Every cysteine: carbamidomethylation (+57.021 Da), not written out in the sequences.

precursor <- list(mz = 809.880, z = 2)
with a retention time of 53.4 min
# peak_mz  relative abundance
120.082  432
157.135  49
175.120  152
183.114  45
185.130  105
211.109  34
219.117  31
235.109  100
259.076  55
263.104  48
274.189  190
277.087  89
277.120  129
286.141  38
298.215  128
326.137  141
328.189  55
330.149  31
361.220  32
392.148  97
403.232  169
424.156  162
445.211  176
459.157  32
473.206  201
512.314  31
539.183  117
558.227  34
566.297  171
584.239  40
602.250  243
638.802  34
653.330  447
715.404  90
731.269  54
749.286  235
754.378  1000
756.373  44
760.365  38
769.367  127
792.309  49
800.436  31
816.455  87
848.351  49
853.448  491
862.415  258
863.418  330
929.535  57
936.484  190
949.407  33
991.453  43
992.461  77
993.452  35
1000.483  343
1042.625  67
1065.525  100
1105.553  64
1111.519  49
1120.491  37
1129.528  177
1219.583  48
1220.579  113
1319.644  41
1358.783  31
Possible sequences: {"QVDFEM(+15.99)VTSYEVR": "99%"}
Mods: oxidation on M6 | Monoisotopic mass: 1617.7345 Da | Share of listed intensity explained: 69% | Bonds covered: 10 of 12 | Source protein: Protocadherin beta-16 (PCDHB16, Q9NRJ7) | Taxon: Homo sapiens | Neutral mass: 1617.745 Da | Residues the ladder does not order: Q1-D3
Interpreted peaks: y1 = 175.120, y2 = 274.189, y3 = 403.232, y4 = 566.297, y5 = 653.330, y6 = 754.378, y7 = 853.448, y8 = 1000.483, y9 = 1129.528, y10^2 = 638.802, y8-CH4SO = 936.484, y9-CH4SO = 1065.525, y9-H2O = 1111.519, b2-NH3 = 211.109, b3-NH3 = 326.137, b4-NH3 = 473.206, b5-NH3 = 602.250, b6-NH3 = 749.286, b7-NH3 = 848.351, b8-NH3 = 949.407, int(DF-CO) = 235.109, int(EM(+15.99)-H2O) = 259.076, int(DF) = 263.104, int(EM(+15.99)) = 277.087, int(FE) = 277.120, int(DFE) = 392.148, int(FEM(+15.99)) = 424.156, int(DFEM(+15.99)) = 539.183, imm F = 120.082

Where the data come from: This sample is of Homo sapiens origin. The peptides come from proteins digested with trypsin. Dissociation method: HCD.